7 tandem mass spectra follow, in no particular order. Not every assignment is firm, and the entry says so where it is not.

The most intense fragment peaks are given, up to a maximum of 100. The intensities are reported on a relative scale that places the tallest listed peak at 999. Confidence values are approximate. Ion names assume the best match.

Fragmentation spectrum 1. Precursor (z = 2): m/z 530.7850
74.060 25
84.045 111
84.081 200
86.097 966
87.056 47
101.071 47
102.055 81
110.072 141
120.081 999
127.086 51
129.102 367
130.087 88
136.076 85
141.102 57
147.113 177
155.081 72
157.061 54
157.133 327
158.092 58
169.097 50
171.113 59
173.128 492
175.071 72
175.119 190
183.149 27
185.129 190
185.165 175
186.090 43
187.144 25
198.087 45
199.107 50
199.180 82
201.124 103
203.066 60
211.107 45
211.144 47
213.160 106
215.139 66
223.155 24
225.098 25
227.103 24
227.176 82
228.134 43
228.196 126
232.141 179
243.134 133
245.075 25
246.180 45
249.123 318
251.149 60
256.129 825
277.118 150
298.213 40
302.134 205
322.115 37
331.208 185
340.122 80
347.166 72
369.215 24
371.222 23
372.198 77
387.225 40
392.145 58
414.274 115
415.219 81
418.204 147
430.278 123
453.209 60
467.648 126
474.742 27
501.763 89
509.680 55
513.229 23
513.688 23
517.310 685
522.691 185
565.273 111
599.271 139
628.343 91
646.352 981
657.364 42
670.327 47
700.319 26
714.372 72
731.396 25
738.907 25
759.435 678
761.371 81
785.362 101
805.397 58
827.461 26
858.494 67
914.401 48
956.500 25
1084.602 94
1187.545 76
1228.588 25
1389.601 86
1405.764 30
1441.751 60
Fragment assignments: 175.119 -> y1 +R; 232.141 -> y2 +G; 331.208 -> y3 +V; 430.278 -> y4 +V; 517.310 -> y5 +S; 646.352 -> y6 +E; 759.435 -> y7 +L; 203.066 -> b2 +(+27.99)-SS; 302.134 -> b3 +V; 415.219 -> b4 +L; 158.092 -> y1-NH3; 628.343 -> y6-H2O; 175.071 -> a2; 387.225 -> a4; 84.045 -> imm E-H2O; 86.097 -> imm L/I; 102.055 -> imm E
Matches:
* (+27.99)-SSVLESVVGR 0.55
* SS(+27.99)VLESVVGR 0.20
* S(+27.99)SVLESVVGR 0.10

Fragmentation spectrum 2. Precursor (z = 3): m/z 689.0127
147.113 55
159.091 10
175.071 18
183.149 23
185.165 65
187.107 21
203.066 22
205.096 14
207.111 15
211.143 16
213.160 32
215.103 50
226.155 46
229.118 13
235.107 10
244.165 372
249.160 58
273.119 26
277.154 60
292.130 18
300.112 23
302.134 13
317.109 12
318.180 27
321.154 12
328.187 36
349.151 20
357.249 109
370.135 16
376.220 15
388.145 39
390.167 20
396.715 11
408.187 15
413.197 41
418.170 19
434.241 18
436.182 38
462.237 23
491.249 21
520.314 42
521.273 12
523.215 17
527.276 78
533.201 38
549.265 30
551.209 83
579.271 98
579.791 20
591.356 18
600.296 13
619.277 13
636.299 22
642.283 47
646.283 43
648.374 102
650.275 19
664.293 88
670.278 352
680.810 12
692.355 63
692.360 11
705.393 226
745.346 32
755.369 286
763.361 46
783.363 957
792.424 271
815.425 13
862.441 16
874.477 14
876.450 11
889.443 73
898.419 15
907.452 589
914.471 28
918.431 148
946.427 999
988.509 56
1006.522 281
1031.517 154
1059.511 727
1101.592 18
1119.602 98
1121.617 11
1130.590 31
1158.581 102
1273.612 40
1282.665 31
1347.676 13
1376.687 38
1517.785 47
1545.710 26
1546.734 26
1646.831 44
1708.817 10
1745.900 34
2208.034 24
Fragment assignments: 147.113 -> y1 +K; 244.165 -> y2 +P; 357.249 -> y3 +L; 520.314 -> y4 +Y; 591.356 -> y5 +A; 648.374 -> y6 +G; 705.393 -> y7 +G; 792.424 -> y8 +S; 396.715 -> y8²⁺; 907.452 -> y9 +D; 1006.522 -> y10 +V; 1119.602 -> y11 +L; 1282.665 -> y12 +Y; 300.112 -> b2 +C(+39.99)R; 413.197 -> b3 +L; 670.278 -> b5 +PC(+57.02); 783.363 -> b6 +I; 946.427 -> b7 +Y; 1059.511 -> b8 +L; 1158.581 -> b9 +V; 579.791 -> b9²⁺; 1273.612 -> b10 +D; 1545.710 -> b14; 226.155 -> y2-H2O; 889.443 -> y9-H2O; 988.509 -> y10-H2O; 1101.592 -> y11-H2O; 642.283 -> a5; 755.369 -> a6; 918.431 -> a7; 1031.517 -> a8; 1130.590 -> a9; 175.071 -> internal-DS-CO; 183.149 -> internal-LP-CO; 185.165 -> internal-LV-CO; 187.107 -> internal-VD-CO; 203.066 -> internal-DS; 207.111 -> internal-AY-CO; 211.143 -> internal-LP; 213.160 -> internal-LV; 215.103 -> internal-VD; 235.107 -> internal-AY; 249.160 -> internal-IY-CO; 273.119 -> internal-SGGA; 277.154 -> internal-IY; 292.130 -> internal-GAY; 302.134 -> internal-VDS; 317.109 -> internal-DSGG; 328.187 -> internal-LVD; 349.151 -> internal-GGAY; 376.220 -> internal-YLV; 491.249 -> internal-YLVD; 527.276 -> internal-RLPC(+57.02)
Matches:
* C(+39.99)RLPC(+57.02)IYLVDSGGAYLPK 0.75

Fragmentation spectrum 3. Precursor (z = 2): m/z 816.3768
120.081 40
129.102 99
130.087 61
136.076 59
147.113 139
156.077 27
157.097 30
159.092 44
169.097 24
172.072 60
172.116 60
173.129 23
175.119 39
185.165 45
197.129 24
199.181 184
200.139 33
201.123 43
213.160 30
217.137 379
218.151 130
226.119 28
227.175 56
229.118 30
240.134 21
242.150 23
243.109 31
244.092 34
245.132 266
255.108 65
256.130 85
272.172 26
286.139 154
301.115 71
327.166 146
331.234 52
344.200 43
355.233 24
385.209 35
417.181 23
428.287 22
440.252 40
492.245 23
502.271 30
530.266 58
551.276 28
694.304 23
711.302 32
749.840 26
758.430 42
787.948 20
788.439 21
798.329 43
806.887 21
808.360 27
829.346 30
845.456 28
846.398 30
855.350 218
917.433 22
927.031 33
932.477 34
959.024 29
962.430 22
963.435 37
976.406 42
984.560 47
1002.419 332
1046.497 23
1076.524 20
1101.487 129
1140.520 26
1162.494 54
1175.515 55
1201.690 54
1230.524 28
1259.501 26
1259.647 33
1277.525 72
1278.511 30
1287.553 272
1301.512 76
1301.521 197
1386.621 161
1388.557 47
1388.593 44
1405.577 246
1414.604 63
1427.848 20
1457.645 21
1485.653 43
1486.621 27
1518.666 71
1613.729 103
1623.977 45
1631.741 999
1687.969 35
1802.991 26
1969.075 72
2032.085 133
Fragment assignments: 147.113 -> y1 +K; 711.302 -> y5; 798.329 -> y6 +S; 855.350 -> y7 +G; 1002.419 -> y8 +F; 1101.487 -> y9 +V; 1230.524 -> y10 +E; 1287.553 -> y11 +G; 1386.621 -> y12 +V; 245.132 -> b2 +MI; 344.200 -> b3 +V; 530.266 -> b5 +GE; 129.102 -> y1-H2O; 130.087 -> y1-NH3; 217.137 -> a2; 502.271 -> a5; 286.139 -> internal-VGE; 385.209 -> internal-VGEV; 120.081 -> imm F
Matches:
* MIVGEVFGSC(+57.02)C(+57.02)MLK selected as M+1 0.99
Molecular formula: C69H115N17O20S4
Explained intensity: 34%

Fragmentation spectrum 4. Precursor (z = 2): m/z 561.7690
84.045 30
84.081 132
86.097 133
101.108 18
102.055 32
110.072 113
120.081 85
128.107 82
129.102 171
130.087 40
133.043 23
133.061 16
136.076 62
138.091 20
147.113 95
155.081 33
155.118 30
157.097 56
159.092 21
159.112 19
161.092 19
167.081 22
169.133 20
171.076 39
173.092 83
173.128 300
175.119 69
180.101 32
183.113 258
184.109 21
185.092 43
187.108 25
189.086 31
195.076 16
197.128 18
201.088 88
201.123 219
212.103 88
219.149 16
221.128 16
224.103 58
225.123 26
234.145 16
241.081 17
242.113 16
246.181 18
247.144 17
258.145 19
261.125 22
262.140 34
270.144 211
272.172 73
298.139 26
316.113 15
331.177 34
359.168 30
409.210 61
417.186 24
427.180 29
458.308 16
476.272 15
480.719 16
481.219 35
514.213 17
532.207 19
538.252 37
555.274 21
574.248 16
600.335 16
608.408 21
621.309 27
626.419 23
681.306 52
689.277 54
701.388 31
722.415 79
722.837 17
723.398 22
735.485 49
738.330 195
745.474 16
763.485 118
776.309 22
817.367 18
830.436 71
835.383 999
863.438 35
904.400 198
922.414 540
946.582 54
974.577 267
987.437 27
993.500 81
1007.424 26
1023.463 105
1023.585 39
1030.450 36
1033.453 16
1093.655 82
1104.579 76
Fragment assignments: 147.113 -> y1 +K; 262.140 -> y2 +D; 409.210 -> y3 +F; 538.252 -> y4 +E; 681.306 -> y5 +E(+14.02); 738.330 -> y6 +G; 835.383 -> y7 +P; 922.414 -> y8 +S; 1023.463 -> y9 +T; 201.123 -> b2 +VT; 129.102 -> y1-H2O; 130.087 -> y1-NH3; 817.367 -> y7-H2O; 904.400 -> y8-H2O; 183.113 -> b2-H2O; 270.144 -> b3-H2O; 173.128 -> a2; 155.081 -> internal-PG; 157.097 -> internal-SP-CO; 161.092 -> internal-TS-CO; 167.081 -> internal-SP-H2O; 171.076 -> internal-TS-H2O; 173.092 -> internal-GE(+14.02)-CO; 185.092 -> internal-SP; 189.086 -> internal-TS; 201.088 -> internal-GE(+14.02); 224.103 -> internal-SPG-H2O; 242.113 -> internal-SPG; 298.139 -> internal-PGE(+14.02); 427.180 -> internal-PGE(+14.02)E; 574.248 -> internal-PGE(+14.02)EF; 689.277 -> internal-PGE(+14.02)EFD; 84.045 -> imm E-H2O; 84.081 -> imm K-NH3; 101.108 -> imm K; 102.055 -> imm E; 120.081 -> imm F
Matches:
* VTSPGE(+14.02)EFDK 0.85
* VTSPGEE(+14.02)FDK 0.05
Molecular formula: C49H75N11O19
Error: -0.6 ppm
Explained intensity: 64%

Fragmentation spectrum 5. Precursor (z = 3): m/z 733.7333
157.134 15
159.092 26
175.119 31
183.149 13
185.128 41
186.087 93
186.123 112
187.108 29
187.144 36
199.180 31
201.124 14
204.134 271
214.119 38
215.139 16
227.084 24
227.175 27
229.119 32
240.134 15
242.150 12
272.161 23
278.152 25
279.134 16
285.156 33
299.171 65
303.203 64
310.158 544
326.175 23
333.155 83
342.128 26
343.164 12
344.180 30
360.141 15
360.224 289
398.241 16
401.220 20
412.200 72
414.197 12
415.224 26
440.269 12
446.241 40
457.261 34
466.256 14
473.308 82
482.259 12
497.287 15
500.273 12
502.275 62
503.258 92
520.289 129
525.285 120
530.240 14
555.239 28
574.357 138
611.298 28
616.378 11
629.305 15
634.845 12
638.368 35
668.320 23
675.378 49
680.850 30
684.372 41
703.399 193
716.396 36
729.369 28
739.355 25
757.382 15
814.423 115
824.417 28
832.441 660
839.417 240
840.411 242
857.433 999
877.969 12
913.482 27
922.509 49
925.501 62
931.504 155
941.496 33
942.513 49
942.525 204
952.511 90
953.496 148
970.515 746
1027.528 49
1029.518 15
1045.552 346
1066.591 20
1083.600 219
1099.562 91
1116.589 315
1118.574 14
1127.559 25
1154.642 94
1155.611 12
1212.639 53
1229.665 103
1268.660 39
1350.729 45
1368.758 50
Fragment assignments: 204.134 -> y2 +GK; 303.203 -> y3 +V; 360.224 -> y4 +G; 473.308 -> y5 +I; 574.357 -> y6 +T; 703.399 -> y7 +E; 832.441 -> y8 +E; 931.504 -> y9 +V; 466.256 -> y9²⁺; 1045.552 -> y10 +N; 1116.589 -> y11 +A; 1229.665 -> y12 +L; 186.087 -> b2 +QG; 333.155 -> b3 +F; 446.241 -> b4 +L; 503.258 -> b5 +G; 857.433 -> b6 +K(+226.08); 970.515 -> b7 +I; 1083.600 -> b8 +L; 1154.642 -> b9 +A; 634.845 -> b10²⁺ +N; 684.372 -> b11²⁺ +V; 186.123 -> y2-H2O; 187.108 -> y2-NH3; 814.423 -> y8-H2O; 1099.562 -> y11-NH3; 1212.639 -> y12-NH3; 925.501 -> y16-NH3²⁺; 839.417 -> b6-H2O; 840.411 -> b6-NH3; 952.511 -> b7-H2O; 953.496 -> b7-NH3; 1350.729 -> b11-NH3; 675.378 -> b11-H2O²⁺; 942.525 -> a7; 157.134 -> internal-LA-CO; 185.128 -> internal-LA; 187.144 -> internal-TI-CO; 199.180 -> internal-IL-CO; 201.124 -> internal-VE-CO; 214.119 -> internal-NV; 215.139 -> internal-TI; 227.175 -> internal-IL; 229.119 -> internal-VE; 272.161 -> internal-TIG; 285.156 -> internal-ANV; 299.171 -> internal-LAN; 342.128 -> internal-EET-H2O; 343.164 -> internal-NVE; 344.180 -> internal-ETI; 360.141 -> internal-EET; 398.241 -> internal-LANV; 412.200 -> internal-GK(+226.08); 414.197 -> internal-ANVE; 525.285 -> internal-LGK(+226.08); 638.368 -> internal-LGK(+226.08)I
Matches:
* QGFLGK(+226.08)ILANVEETIGVGK 0.90
Molecular formula: C99H163N25O29S
Error: +0.5 ppm
Explained intensity: 81%

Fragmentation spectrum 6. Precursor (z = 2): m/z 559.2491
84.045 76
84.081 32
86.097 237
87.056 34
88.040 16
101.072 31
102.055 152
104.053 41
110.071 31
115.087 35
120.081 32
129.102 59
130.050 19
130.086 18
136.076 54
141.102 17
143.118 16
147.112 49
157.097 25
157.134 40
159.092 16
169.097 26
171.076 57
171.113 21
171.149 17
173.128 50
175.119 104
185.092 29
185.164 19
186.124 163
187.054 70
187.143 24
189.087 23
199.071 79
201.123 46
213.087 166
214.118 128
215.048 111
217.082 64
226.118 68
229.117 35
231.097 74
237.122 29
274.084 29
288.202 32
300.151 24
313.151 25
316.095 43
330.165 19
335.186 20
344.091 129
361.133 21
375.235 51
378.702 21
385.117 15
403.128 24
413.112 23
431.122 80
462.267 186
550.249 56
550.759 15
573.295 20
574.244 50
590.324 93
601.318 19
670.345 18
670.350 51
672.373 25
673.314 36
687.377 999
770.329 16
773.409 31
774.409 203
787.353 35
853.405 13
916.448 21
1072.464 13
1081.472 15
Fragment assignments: 175.119 -> y1 +R; 288.202 -> y2 +L; 375.235 -> y3 +S; 462.267 -> y4 +S; 590.324 -> y5 +Q; 687.377 -> y6 +P; 774.409 -> y7 +S; 215.048 -> b2 +C(+39.99)A; 344.091 -> b3 +E; 431.122 -> b4 +S; 573.295 -> y5-NH3; 670.350 -> y6-NH3; 335.186 -> y6-H2O²⁺; 378.702 -> y7-H2O²⁺; 413.112 -> b4-H2O; 187.054 -> a2; 316.095 -> a3; 403.128 -> a4; 550.249 -> parent-H2O²⁺; 157.097 -> internal-SP-CO; 173.128 -> internal-SL-CO; 185.092 -> internal-SP; 189.087 -> internal-ES-CO; 199.071 -> internal-ES-H2O; 201.123 -> internal-SL; 217.082 -> internal-ES; 226.118 -> internal-PQ; 313.151 -> internal-SPQ; 84.045 -> imm E-H2O; 86.097 -> imm L/I; 101.072 -> imm Q; 102.055 -> imm E
Matches:
* C(+39.99)AESPQSSLR 0.75

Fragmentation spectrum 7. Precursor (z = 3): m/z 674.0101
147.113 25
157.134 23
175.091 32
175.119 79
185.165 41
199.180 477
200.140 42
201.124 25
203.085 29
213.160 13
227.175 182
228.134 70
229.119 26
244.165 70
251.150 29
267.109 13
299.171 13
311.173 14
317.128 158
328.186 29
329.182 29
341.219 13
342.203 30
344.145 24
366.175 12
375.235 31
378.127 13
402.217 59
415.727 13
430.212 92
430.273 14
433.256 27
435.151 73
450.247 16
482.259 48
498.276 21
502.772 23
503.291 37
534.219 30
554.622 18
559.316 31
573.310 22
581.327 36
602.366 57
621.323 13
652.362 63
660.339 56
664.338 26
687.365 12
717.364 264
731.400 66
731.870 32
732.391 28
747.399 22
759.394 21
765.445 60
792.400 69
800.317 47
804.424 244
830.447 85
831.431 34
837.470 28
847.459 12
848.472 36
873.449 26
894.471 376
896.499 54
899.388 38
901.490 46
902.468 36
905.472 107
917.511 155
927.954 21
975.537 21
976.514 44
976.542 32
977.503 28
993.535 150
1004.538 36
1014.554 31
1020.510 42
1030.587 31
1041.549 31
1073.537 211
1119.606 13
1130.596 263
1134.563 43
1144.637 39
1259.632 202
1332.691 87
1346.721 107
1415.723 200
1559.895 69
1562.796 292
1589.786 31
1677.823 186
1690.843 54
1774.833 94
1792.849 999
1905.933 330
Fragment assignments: 175.119 -> y1 +R; 375.235 -> y3 +SL; 503.291 -> y4 +Q; 602.366 -> y5 +V; 731.400 -> y6 +E; 894.471 -> y7 +Y; 993.535 -> y8 +V; 1130.596 -> y9 +H; 1259.632 -> y10 +E; 1415.723 -> y12 +GV; 1562.796 -> y13 +F; 1677.823 -> y14 +D; 1792.849 -> y15 +D; 1905.933 -> y16 +L; 227.175 -> b2 +LL; 342.203 -> b3 +D; 976.514 -> y8-NH3; 621.323 -> y10-H2O²⁺; 1774.833 -> y15-H2O; 199.180 -> a2; 200.140 -> internal-VQ-CO; 201.124 -> internal-SL; 228.134 -> internal-VQ; 229.119 -> internal-LD; 267.109 -> internal-EH; 311.173 -> internal-QSL-H2O; 329.182 -> internal-QSL; 344.145 -> internal-LDD; 366.175 -> internal-VEH; 378.127 -> internal-DDF; 435.151 -> internal-DDFG
Matches:
* LLDDFGVEHVYEVQSLR selected as M+1 0.99
Molecular formula: C91H139N23O29
Explained intensity: 56%

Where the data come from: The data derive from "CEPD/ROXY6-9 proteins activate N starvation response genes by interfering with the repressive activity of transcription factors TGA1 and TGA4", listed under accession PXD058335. The sample originates from Arabidopsis thaliana. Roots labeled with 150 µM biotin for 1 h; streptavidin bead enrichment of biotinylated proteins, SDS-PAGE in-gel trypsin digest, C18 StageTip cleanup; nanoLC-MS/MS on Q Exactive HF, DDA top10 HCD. Protein digestion was performed with trypsin. For these measurements the instrument was Q Exactive HF. Multiply charged fragments may be listed at their singly charged m/z, since the data were charge-deconvoluted.